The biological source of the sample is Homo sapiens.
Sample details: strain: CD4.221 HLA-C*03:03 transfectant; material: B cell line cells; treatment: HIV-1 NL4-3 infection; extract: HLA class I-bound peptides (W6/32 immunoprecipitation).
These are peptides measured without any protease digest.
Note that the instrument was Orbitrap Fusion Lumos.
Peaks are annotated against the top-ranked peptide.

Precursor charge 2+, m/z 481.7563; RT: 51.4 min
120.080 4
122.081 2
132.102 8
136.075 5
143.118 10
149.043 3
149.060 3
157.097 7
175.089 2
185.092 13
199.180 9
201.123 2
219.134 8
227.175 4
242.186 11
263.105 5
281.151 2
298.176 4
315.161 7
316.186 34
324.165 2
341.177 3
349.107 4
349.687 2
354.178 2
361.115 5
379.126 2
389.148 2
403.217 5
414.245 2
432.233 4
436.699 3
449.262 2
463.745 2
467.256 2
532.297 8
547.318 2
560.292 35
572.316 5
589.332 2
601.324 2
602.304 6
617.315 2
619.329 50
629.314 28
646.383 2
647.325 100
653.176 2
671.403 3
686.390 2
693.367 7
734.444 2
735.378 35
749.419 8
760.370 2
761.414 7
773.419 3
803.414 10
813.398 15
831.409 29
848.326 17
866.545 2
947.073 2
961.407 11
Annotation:
132.102  y1+
219.134  y2+
316.186  y3+
403.217  y4+
432.233  b4+
560.292  b5+
647.325  b6+
324.165  b6++
831.409  b8+
201.123  y2-H2O+
298.176  y3-H2O+
629.314  b6-H2O+
315.161  b6-H2O++
813.398  b8-H2O+
532.297  a5+
619.329  a6+
803.414  a8+
157.097  internal SP-CO
185.092  internal SP
120.080  Imm-F
Ranking:
- RAFGQSPSL (0.99)
Modified residues: none
Precursor mass error: -0.1 ppm
Explained intensity: 65%
Cleavages seen: 5 of 8
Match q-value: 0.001
Source protein: Zinc finger protein 90 homolog (ZFP90, Q8TF47)
Species: Homo sapiens
Neutral mass: 961.498 Da